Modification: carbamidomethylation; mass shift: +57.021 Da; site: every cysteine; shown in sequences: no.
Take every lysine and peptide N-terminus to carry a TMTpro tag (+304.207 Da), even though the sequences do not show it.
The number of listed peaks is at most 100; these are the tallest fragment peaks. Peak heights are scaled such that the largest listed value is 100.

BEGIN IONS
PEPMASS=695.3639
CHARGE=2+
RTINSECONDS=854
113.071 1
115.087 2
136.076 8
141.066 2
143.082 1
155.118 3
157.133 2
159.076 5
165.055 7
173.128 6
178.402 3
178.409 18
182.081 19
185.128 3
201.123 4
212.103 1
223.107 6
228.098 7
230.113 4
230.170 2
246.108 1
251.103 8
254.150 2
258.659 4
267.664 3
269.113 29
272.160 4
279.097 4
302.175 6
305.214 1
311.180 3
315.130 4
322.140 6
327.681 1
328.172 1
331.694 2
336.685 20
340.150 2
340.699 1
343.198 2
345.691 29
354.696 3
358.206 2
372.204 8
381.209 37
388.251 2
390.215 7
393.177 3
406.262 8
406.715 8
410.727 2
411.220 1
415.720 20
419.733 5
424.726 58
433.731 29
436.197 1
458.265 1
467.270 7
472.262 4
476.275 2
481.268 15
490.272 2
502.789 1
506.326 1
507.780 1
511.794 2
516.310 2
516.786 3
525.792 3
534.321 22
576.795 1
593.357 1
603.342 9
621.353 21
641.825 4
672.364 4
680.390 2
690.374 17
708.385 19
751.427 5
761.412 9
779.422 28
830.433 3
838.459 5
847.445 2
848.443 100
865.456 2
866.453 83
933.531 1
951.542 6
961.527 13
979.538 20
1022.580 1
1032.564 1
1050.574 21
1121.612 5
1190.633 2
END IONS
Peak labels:
182.081,y1 +Y
269.113,y2 +S
340.150,y3 +A
406.262,b1 +T
534.321,b2 +Q
621.353,b3 +S
708.385,b4 +S
779.422,b5 +A
866.453,b6 +S
979.538,b7 +L
1050.574,b8 +A
1121.612,b9 +A
251.103,y2-H2O
322.140,y3-H2O
393.177,y4-H2O
516.310,b2-H2O
603.342,b3-H2O
690.374,b4-H2O
761.412,b5-H2O
848.443,b6-H2O
961.527,b7-H2O
1032.564,b8-H2O
1190.633,b10-H2O
506.326,a2
593.357,a3
680.390,a4
751.427,a5
838.459,a6
951.542,a7
1022.580,a8
115.087,AA-CO internal
141.066,SA-H2O internal
143.082,AA internal
157.133,LA-CO internal
159.076,SA internal
173.128,SL-CO internal
185.128,LA internal
201.123,SL internal
212.103,AAS-H2O internal
228.098,SSA-H2O internal
230.113,AAS internal
246.108,SSA internal
254.150,ASL-H2O internal
272.160,ASL internal
343.198,ASLA internal
136.076,Imm-Y
305.214,tag ion
Peptide: TQSSASLAASY
Probability correct: 99%
Mods: only the fixed ones
Cleavages seen: 10 of 10
Protein's organism: Homo sapiens
Termini: one end was not made by the enzyme

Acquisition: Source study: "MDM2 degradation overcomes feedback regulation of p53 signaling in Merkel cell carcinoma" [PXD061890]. In terms of species, the sample is from Homo sapiens. Cells lysed in 8 M urea/EPPS, reduced (TCEP), alkylated (iodoacetamide), methanol-chloroform precipitated, trypsin digested, TMT labelled and fractionated; analysed on Orbitrap Fusion Lumos. The protease used was trypsin. Instrument and fragmentation method: Orbitrap Fusion Lumos, HCD.